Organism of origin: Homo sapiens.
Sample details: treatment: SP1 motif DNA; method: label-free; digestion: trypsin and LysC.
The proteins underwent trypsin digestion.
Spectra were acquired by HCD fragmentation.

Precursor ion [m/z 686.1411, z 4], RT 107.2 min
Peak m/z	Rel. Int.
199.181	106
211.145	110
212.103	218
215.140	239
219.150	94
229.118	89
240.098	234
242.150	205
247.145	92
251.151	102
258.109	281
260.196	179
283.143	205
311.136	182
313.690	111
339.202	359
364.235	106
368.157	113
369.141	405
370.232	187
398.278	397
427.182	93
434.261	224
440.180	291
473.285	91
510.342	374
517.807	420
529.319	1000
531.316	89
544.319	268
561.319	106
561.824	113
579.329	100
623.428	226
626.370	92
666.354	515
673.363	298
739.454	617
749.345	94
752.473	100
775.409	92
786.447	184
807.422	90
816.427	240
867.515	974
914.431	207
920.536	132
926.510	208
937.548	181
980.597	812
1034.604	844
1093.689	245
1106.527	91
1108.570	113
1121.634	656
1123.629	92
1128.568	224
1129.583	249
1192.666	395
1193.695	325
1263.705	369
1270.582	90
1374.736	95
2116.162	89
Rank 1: KAVVMPLQLIQEQAASPNAEIHILK (confident, 99%)
Modified residues: none; Formula: C123H209N33O35S; Calculated monoisotopic mass: 2740.5310 Da; Precursor mass error: +1.6 ppm; Share of listed intensity explained: 68%; Backbone bonds with an ion: 16 of 24; Source protein: Kinesin-like protein KIF22 (KIF22, Q14807); Protein positions: 528-552; Organism: Homo sapiens; Neutral mass: 2740.535 Da; Order not fixed by the main ion series: K1-V4, Q11-Q13, N18-A19, H22-I23, L24-K25
Marked peaks: 529.319 -> b5+ | 867.515 -> b8+ | 1034.604 -> y9+ | 980.597 -> b9+ | 1121.634 -> y10+ | 739.454 -> b7+ | 517.807 -> y9++ | 398.278 -> b4+ | 1192.666 -> y11+ | 510.342 -> y4+ | 1263.705 -> y12+ | 339.202 -> internal-PLQ | 258.109 -> internal-QE | 1093.689 -> b10+ | 816.427 -> y15-NH3++ | 240.098 -> internal-QE-H2O | 623.428 -> y5+ | 434.261 -> b8++ | 212.103 -> internal-PN | 242.150 -> internal-LQ | 283.143 -> internal-PNA | 370.232 -> b7++ | 937.548 -> y8+ | 260.196 -> y2+ | 920.536 -> y8-NH3+ | 561.824 -> y10++ M+1 | 313.690 -> b6++ | 211.145 -> internal-PL | 364.235 -> internal-IHI | 561.319 -> y10++ | 251.151 -> internal-IH | 752.473 -> y6+ | 1374.736 -> y13-NH3+ | 626.370 -> b6+ | 2116.162 -> y19+